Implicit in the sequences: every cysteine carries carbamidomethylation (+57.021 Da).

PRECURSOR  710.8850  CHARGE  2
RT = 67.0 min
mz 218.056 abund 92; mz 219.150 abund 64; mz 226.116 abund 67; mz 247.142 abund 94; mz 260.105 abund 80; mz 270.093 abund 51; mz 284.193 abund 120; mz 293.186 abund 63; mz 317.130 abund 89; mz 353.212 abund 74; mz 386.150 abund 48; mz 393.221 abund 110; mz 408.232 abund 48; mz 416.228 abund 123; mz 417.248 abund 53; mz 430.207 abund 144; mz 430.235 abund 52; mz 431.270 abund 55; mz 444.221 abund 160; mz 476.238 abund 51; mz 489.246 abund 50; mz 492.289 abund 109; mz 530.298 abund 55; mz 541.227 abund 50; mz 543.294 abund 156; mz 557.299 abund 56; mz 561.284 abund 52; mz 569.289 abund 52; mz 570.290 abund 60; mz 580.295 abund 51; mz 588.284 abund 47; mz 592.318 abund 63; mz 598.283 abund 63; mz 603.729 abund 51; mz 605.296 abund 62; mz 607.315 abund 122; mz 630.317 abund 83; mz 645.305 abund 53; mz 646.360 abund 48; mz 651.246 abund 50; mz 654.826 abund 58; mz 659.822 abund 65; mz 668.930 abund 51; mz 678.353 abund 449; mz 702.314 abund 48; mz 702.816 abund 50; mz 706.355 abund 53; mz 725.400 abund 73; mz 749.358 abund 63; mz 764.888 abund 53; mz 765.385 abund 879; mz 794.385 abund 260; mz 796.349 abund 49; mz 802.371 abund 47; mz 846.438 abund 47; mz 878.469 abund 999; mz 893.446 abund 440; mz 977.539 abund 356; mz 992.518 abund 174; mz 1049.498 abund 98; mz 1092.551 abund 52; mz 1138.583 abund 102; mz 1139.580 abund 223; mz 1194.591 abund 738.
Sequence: IIGCVLSADVFAR (99%)
Monoisotopic mass: 1419.7544 Da
Precursor error: +0.7 ppm
Share of listed intensity explained: 57%
Bonds covered: 9 of 12
From protein: Methionine--tRNA ligase, cytoplasmic (MARS1, P56192)
Residues: 284-296
Species: Homo sapiens
Neutral mass: 1419.755 Da
Order not fixed by the main ion series: F11-R13
Fragment assignments:
393.221 → y3+
492.289 → y4+
607.315 → y5+
678.353 → y6+
765.385 → y7+
878.469 → y8+
977.539 → y9+
569.289 → y10++
1194.591 → y11+
284.193 → b3+
444.221 → b4+
543.294 → b5+
725.400 → b7-H2O+
416.228 → a4+
219.150 → int VF-CO
247.142 → int VF
260.105 → int CV
430.207 → int IGCV

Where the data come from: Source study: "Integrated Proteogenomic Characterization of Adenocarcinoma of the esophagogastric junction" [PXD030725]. The analysed material came from Homo sapiens. Conditions of this sample: material: esophagogastric junction tissue. Digestion protease: trypsin. Spectrometer: autoflex.